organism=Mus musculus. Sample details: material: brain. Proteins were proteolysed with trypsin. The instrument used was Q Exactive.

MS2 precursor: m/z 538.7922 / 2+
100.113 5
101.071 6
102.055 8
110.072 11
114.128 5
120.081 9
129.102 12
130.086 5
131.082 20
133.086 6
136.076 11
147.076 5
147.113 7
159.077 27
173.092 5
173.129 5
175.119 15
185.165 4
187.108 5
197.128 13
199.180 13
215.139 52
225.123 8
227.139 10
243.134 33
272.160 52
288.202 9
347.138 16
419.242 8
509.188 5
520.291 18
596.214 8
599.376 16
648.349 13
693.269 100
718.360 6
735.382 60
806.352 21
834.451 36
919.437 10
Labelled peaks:
- y1, 175.119
- y2, 288.202
- y3, 419.242
- y4, 520.291
- y5, 648.349
- y6, 735.382
- y7, 834.451
- b2, 243.134
- y6-NH3, 718.360
- b2-H2O, 225.123
- a1, 102.055
- a2, 215.139
- Q immonium, 101.071
Top candidate: ELVSQTMIR (confidence 0.99)
Chemical formula: C45H81N13O15S | Calculated monoisotopic mass: 1075.5696 Da | Precursor error: +0.2 ppm | Share of listed intensity explained: 40% | Bonds covered: 7 of 8 | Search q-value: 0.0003 | From protein: Ryanodine receptor 3 (Ryr3, A2AGL3) | Neutral mass: 1075.570 Da